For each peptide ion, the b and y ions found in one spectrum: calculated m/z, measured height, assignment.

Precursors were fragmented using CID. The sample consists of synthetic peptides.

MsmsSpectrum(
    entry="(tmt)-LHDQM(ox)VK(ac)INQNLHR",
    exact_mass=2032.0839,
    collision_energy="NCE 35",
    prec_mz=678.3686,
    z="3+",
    peaks=[(240.660, 200, "b2^2"), (270.156, 200, "y4^2"), (298.174, 200, "b3^2"), (312.178, 1300, "y2"), (343.254, 500, "b1"), (362.203, 2000, "b4^2"), (391.207, 600, "y6^2"), (425.262, 700, "y3"), (435.721, 5000, "b5^2"), (447.749, 1000, "y7^2"), (480.313, 800, "b2"), (485.255, 1600, "b6^2"), (532.802, 1000, "y8^2"), (539.305, 2200, "y4"), (570.308, 10000, "b7^2"), (582.336, 900, "y9^2"), (595.340, 3501, "b3"), (626.850, 2400, "b8^2"), (655.854, 700, "y10^2"), (667.363, 2700, "y5"), (683.871, 200, "b9^2"), (719.883, 1100, "y11^2"), (723.399, 1300, "b4"), (747.900, 1000, "b10^2"), (777.396, 700, "y12^2"), (781.406, 5400, "y6"), (804.922, 1600, "b11^2"), (845.926, 800, "y13^2"), (861.464, 1899, "b12^2"), (870.434, 800, "b5"), (894.490, 4700, "y7"), (929.993, 3401, "b13^2"), (969.503, 1200, "b6"), (1064.596, 2000, "y8"), (1139.608, 500, "b7"), (1163.664, 500, "y9"), (1252.692, 300, "b8")]
)

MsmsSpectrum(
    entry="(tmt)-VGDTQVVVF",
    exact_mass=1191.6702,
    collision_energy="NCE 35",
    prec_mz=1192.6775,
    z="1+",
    peaks=[(386.260, 100, "b2"), (501.287, 3201, "b3"), (602.335, 700, "b4"), (730.393, 4099, "b5"), (829.462, 7100, "b6"), (928.530, 9902, "b7"), (1027.599, 10000, "b8")]
)

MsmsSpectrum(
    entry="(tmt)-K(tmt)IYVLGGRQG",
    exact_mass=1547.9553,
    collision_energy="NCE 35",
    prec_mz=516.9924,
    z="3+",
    peaks=[(204.098, 100, "y2"), (294.218, 2300, "b1^2"), (343.701, 200, "y7^2"), (350.760, 2800, "b2^2"), (360.199, 100, "y3"), (417.220, 400, "y4"), (432.291, 10000, "b3^2"), (474.242, 3000, "y5"), (481.775, 5400, "y9^2"), (538.368, 4500, "b5^2"), (566.878, 3201, "b6^2"), (587.428, 4800, "b1"), (595.389, 2300, "b7^2"), (673.440, 1700, "b8^2"), (686.394, 2800, "y7"), (700.512, 200, "b2"), (849.458, 2300, "y8"), (863.576, 300, "b3"), (962.644, 1400, "b4")]
)

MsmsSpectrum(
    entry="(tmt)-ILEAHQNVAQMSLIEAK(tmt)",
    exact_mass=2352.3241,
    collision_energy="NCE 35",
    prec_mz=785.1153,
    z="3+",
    peaks=[(343.254, 208, "b1"), (376.276, 2396, "y1"), (397.242, 208, "b5^2"), (447.313, 3958, "y2"), (456.338, 104, "b2"), (510.802, 104, "y7^2"), (567.827, 2396, "b8^2"), (576.355, 6875, "y3"), (585.381, 1250, "b3"), (603.346, 2084, "b9^2"), (656.418, 625, "b4"), (659.884, 312, "y10^2"), (667.375, 4895, "b10^2"), (689.440, 7188, "y4"), (732.895, 2812, "b11^2"), (776.411, 729, "b12^2"), (793.477, 625, "b5"), (802.524, 1771, "y5"), (832.953, 3645, "b13^2"), (884.982, 312, "y14^2"), (889.556, 10000, "y6"), (921.536, 312, "b6"), (954.017, 2291, "b15^2"), (989.535, 3750, "b16^2"), (1006.046, 104, "y16^2"), (1020.596, 1459, "y7"), (1035.578, 312, "b7"), (1134.647, 312, "b8"), (1148.655, 938, "y8"), (1205.684, 312, "b9"), (1219.692, 1146, "y9"), (1318.760, 104, "y10"), (1432.803, 208, "y11")]
)

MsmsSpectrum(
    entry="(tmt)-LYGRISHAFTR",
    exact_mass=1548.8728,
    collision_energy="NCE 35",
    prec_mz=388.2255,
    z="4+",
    peaks=[(175.119, 423, "y1"), (212.121, 141, "y3^2"), (247.640, 1409, "y4^2"), (276.167, 3804, "y2"), (316.169, 423, "y5^2"), (343.254, 986, "b1"), (352.877, 6899, "b7^3"), (359.685, 423, "y6^2"), (360.224, 986, "b4^2"), (376.556, 2534, "b8^3"), (416.227, 1127, "y7^2"), (416.766, 282, "b5^2"), (423.235, 6899, "y3"), (425.578, 563, "b9^3"), (459.261, 845, "b10^3"), (460.282, 3240, "b6^2"), (494.272, 4365, "y4"), (506.318, 563, "b2"), (522.789, 141, "y9^2"), (528.811, 10000, "b7^2"), (563.339, 141, "b3"), (564.330, 1831, "b8^2"), (604.320, 423, "y10^2")]
)

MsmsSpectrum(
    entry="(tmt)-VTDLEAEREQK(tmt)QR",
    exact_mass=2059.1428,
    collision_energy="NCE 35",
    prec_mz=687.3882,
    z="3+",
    peaks=[(329.239, 488, "b1"), (330.721, 122, "y3^2"), (394.751, 122, "y4^2"), (430.286, 122, "b2"), (459.272, 488, "y5^2"), (537.323, 2561, "y6^2"), (545.313, 5122, "b3"), (572.314, 732, "b8^2"), (601.844, 122, "y7^2"), (637.362, 6465, "y8^2"), (658.397, 488, "b4"), (660.435, 244, "y3"), (701.884, 122, "y9^2"), (758.426, 10000, "y10^2"), (787.440, 2561, "b5"), (788.494, 1586, "y4"), (815.939, 366, "y11^2"), (858.477, 732, "b6"), (866.463, 2073, "y12^2"), (879.494, 366, "b11^2"), (917.537, 488, "y5"), (943.523, 2927, "b12^2"), (987.520, 975, "b7")]
)

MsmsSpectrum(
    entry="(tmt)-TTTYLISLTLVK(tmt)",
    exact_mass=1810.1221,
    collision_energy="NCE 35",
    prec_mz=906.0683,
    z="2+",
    peaks=[(331.218, 800, "b1"), (376.276, 4800, "y1"), (432.266, 800, "b2"), (445.300, 100, "y6^2"), (475.344, 3000, "y2"), (533.313, 2100, "b3"), (588.428, 2400, "y3"), (689.476, 5200, "y4"), (690.439, 1100, "y10^2"), (696.377, 5298, "b4"), (802.560, 2400, "y5"), (809.461, 10000, "b5"), (889.592, 7900, "y6"), (922.545, 5498, "b6"), (1002.676, 5498, "y7"), (1009.577, 3000, "b7"), (1115.760, 3899, "y8"), (1122.661, 900, "b8"), (1223.708, 2000, "b9"), (1278.823, 1899, "y9"), (1336.792, 500, "b10"), (1379.871, 1100, "y10"), (1435.861, 1801, "b11"), (1480.919, 1300, "y11")]
)

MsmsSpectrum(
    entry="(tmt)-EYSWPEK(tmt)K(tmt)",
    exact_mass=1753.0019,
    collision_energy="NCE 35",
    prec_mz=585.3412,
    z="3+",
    peaks=[(359.213, 2300, "b1"), (367.270, 5801, "y2^2"), (376.276, 1600, "y1"), (431.792, 300, "y3^2"), (480.318, 10000, "y4^2"), (522.276, 1899, "b2"), (573.358, 2000, "y5^2"), (609.308, 2300, "b3"), (616.874, 2700, "y6^2"), (689.874, 2300, "b7^2"), (698.405, 8301, "y7^2"), (733.534, 800, "y2"), (795.387, 2500, "b4"), (862.576, 500, "y3"), (959.629, 2000, "y4"), (1021.483, 1300, "b6"), (1145.708, 100, "y5")]
)

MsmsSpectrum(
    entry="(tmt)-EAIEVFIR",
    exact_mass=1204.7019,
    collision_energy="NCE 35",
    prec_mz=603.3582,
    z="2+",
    peaks=[(175.119, 1000, "y1"), (288.203, 400, "y2"), (359.213, 2400, "b1"), (430.250, 1899, "b2"), (435.271, 700, "y3"), (534.340, 8999, "y4"), (543.334, 2400, "b3"), (663.382, 1300, "y5"), (672.377, 10000, "b4"), (771.445, 6401, "b5"), (776.466, 1500, "y6"), (847.504, 3899, "y7"), (918.513, 6802, "b6"), (1031.597, 3501, "b7")]
)

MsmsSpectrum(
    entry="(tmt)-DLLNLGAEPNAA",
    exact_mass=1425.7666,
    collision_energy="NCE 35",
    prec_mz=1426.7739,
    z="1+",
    peaks=[(458.281, 600, "b2"), (571.365, 1100, "b3"), (685.408, 2900, "b4"), (798.492, 3000, "b5"), (855.514, 2800, "b6"), (856.416, 300, "y9"), (926.551, 3701, "b7"), (1055.593, 10000, "b8"), (1152.646, 200, "b9"), (1266.689, 1000, "b10"), (1337.726, 1600, "b11")]
)

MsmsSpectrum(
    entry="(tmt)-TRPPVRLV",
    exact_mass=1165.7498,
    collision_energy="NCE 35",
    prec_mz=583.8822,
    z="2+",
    peaks=[(231.170, 100, "y2"), (331.218, 500, "b1"), (387.271, 400, "y3"), (390.750, 200, "b5^2"), (418.777, 300, "y7^2"), (468.801, 10000, "b6^2"), (486.340, 200, "y4"), (487.319, 3501, "b2"), (525.343, 4800, "b7^2"), (680.445, 6401, "y6"), (681.424, 2200, "b4"), (780.493, 500, "b5"), (836.547, 200, "y7")]
)

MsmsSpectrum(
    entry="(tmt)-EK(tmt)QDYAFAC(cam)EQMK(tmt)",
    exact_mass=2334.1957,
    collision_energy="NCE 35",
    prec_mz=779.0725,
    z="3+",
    peaks=[(358.739, 200, "b2^2"), (359.213, 400, "b1"), (376.276, 2600, "y1"), (422.768, 400, "b3^2"), (462.728, 200, "y5^2"), (480.282, 10000, "b4^2"), (507.316, 2800, "y2"), (561.813, 2000, "b5^2"), (571.780, 300, "y7^2"), (597.332, 5200, "b6^2"), (607.299, 300, "y8^2"), (635.375, 2900, "y3"), (670.866, 6802, "b7^2"), (688.831, 200, "y9^2"), (706.385, 4299, "b8^2"), (716.471, 200, "b2"), (746.344, 2700, "y10^2"), (764.417, 2700, "y4"), (786.400, 900, "b9^2"), (844.529, 200, "b3"), (850.921, 4399, "b10^2"), (914.951, 4099, "b11^2"), (924.448, 3701, "y5"), (959.556, 600, "b4"), (980.471, 2100, "b12^2"), (989.002, 900, "y12^2"), (995.485, 3101, "y6"), (1122.620, 500, "b5"), (1142.554, 1899, "y7"), (1193.657, 1000, "b6"), (1213.591, 700, "y8"), (1340.725, 600, "b7"), (1376.654, 2700, "y9"), (1411.762, 600, "b8"), (1491.681, 100, "y10"), (1700.835, 100, "b10")]
)